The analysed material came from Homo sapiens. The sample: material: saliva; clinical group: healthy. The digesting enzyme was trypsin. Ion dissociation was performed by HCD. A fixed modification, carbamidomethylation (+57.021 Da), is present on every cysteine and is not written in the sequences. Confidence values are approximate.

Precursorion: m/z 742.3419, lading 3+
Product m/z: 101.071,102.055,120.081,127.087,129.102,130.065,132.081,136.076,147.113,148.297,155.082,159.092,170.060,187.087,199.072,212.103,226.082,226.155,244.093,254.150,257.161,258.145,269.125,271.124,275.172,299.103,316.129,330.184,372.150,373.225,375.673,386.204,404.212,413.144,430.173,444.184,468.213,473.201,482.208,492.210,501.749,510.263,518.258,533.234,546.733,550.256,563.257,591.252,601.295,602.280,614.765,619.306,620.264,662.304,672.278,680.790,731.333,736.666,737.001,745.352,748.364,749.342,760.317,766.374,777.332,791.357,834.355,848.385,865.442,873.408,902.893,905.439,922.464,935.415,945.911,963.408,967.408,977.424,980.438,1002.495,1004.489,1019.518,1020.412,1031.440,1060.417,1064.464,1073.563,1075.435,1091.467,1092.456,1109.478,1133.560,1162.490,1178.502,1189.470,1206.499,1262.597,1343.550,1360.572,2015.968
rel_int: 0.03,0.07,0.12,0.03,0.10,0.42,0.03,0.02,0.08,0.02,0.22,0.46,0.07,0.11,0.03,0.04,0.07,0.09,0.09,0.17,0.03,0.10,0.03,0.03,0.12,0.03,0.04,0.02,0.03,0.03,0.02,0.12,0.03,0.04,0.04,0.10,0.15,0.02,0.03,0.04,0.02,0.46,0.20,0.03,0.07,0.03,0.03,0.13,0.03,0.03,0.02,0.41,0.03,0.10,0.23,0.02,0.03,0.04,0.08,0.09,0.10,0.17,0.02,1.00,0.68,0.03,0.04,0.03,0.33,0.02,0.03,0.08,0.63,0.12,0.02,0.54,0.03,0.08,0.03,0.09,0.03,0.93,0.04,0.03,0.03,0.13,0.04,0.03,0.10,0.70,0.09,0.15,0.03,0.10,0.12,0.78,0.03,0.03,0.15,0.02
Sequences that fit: {"DGDRFWWENPGVFTNEQK": "near certain, 99%"}
Modified residues: none; Elemental formula: C101H137N27O31; Explained intensity: 84%; Backbone bonds with an ion: 14 of 17; Measured neutral mass: 2224.004 Da; Stretches of unproven order: D1-R4
Peak annotations: 147.113 -> y1; 275.172 -> y2; 404.212 -> y3; 518.258 -> y4; 619.306 -> y5; 766.374 -> y6; 865.442 -> y7; 922.464 -> y8; 1019.518 -> y9; 510.263 -> y9^2; 1133.560 -> y10; 1262.597 -> y11; 444.184 -> b4; 591.252 -> b5; 777.332 -> b6; 963.408 -> b7; 482.208 -> b7^2; 1092.456 -> b8; 546.733 -> b8^2; 1206.499 -> b9; 1360.572 -> b11; 680.790 -> b11^2; 129.102 -> y1-H2O; 257.161 -> y2-H2O; 258.145 -> y2-NH3; 386.204 -> y3-H2O; 601.295 -> y5-H2O; 602.280 -> y5-NH3; 748.364 -> y6-H2O; 749.342 -> y6-NH3; 905.439 -> y8-NH3; 1002.495 -> y9-NH3; 501.749 -> y9-NH3^2; 473.201 -> b7-H2O^2; 1075.435 -> b8-NH3; 1189.470 -> b9-NH3; 1343.550 -> b11-NH3; 672.278 -> b11-NH3^2; 902.893 -> b15-NH3^2; 967.408 -> b16-NH3^2; 1031.440 -> b17-NH3^2; 563.257 -> a5; 935.415 -> a7; 1064.464 -> a8; 1178.502 -> a9; 736.666 -> prec-NH3^3; 127.087 -> internal PG-CO; 155.082 -> internal PG; 212.103 -> internal NP; 226.082 -> internal EN-H2O; 244.093 -> internal EN; 254.150 -> internal PGV; 269.125 -> internal NPG; 316.129 -> internal WE; 372.150 -> internal NEQ; 430.173 -> internal WEN; 492.210 -> internal FTNE; 101.071 -> imm Q; 102.055 -> imm E; 120.081 -> imm F; 159.092 -> imm W; 737.001 -> prec-NH3^3 isotope